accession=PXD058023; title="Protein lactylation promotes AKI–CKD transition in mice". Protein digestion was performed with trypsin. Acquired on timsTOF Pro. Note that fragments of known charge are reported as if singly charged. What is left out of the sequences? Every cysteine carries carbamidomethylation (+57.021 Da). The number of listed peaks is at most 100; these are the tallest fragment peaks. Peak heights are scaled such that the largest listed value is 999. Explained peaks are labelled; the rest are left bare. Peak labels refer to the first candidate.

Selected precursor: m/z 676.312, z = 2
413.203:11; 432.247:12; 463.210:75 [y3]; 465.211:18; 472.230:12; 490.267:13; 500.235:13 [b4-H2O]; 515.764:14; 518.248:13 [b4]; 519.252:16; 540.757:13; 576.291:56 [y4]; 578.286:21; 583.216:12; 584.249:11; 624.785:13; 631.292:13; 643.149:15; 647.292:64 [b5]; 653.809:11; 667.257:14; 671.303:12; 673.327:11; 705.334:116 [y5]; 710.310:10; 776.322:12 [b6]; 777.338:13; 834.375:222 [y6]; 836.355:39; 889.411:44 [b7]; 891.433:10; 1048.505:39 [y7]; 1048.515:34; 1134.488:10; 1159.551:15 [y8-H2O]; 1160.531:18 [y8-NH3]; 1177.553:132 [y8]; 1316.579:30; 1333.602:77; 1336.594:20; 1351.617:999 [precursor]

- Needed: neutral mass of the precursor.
  The calculation (m/z − 1.00728) × 2 returns 1350.609 Da.

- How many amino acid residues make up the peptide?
  10 residues in total.

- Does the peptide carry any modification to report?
  Yes, the peptide carries hydroxyisobutyrylation on K4.

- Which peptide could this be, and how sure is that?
  SSEK[hydroxyisobutyryl]EELCQR, high

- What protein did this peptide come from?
  Intersectin-2 (Itsn2, Q9Z0R6), residues 586 to 595 (not unique: other genes encoding it, 1).

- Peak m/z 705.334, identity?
  Identity of m/z 705.334: y5 - the last 5 residues (ELCQR), charge 1+.